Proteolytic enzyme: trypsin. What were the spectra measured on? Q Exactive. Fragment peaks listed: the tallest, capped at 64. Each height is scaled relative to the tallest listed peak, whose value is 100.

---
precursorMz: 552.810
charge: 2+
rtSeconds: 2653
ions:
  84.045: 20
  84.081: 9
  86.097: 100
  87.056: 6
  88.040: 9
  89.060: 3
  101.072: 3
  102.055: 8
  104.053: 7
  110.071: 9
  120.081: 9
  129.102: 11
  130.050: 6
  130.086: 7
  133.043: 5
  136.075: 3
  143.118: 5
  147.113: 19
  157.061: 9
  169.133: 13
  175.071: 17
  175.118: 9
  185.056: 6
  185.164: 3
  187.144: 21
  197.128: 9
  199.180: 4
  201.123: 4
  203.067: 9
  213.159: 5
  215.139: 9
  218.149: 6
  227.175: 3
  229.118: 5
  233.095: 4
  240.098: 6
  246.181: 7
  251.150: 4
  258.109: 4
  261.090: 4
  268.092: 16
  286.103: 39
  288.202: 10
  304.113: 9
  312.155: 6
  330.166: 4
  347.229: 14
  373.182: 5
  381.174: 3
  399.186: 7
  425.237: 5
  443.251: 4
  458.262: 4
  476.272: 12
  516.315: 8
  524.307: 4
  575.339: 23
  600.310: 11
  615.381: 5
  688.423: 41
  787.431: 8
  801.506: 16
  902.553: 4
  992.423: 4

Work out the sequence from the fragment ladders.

The precursor at m/z 552.810, charge 2+, has a neutral mass of 1103.605 Da.

The y-ion series, read from the C-terminus, with a start of 19.018 (water plus a proton):
y1 147.113: +128.095 = K
y2 246.181: +99.068 = V
y3 347.229: +101.048 = T
y4 476.272: +129.043 = E
y5 575.339: +99.067 = V
y6 688.423: +113.084 = L/I
y7 801.506: +113.083 = L/I
y8 902.553: +101.047 = T
Delta (MH+ - last y): 202.06 = possibly A + M, or D + S

b series, reading in from the N-terminus, initial value a proton (1.007):
b2 203.067: +202.060 = possibly A + M, or D + S
b3 304.113: +101.046 = T

So far the sequence reads [202.060]TLLVETVK, with masses in place of the unread parts. L is written for L/I.

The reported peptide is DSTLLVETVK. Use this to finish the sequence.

DS weighs 202.059, for the gap of 202.060.
Calculated mass 1103.607 Da; observed 1103.605 Da.

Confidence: 0.99
Labelled peaks: 86.097 immonium L/I | 688.423 y6 | 286.103 b3-H2O | 575.339 y5 | 187.144 internal TL-CO | 84.045 immonium E-H2O | 147.113 y1 | 175.071 a2 | 801.506 y7 | 347.229 y3 | 476.272 y4 | 129.102 y1-H2O | 203.067 b2 | 197.128 internal TL-H2O | 88.040 a1 | 304.113 b3 | 215.139 internal TL | 84.081 immonium K-NH3 | 102.055 immonium E | 246.181 y2 | 130.086 y1-NH3 | 399.186 b4-H2O | 185.056 b2-H2O | 312.155 internal VET-H2O | 229.118 internal VE | 213.159 internal LV | 201.123 internal TV | 330.166 internal VET | 902.553 y8 | 458.262 y4-H2O | 199.180 internal LL-CO | 443.251 internal LVET | 185.164 internal LV-CO | 227.175 internal LL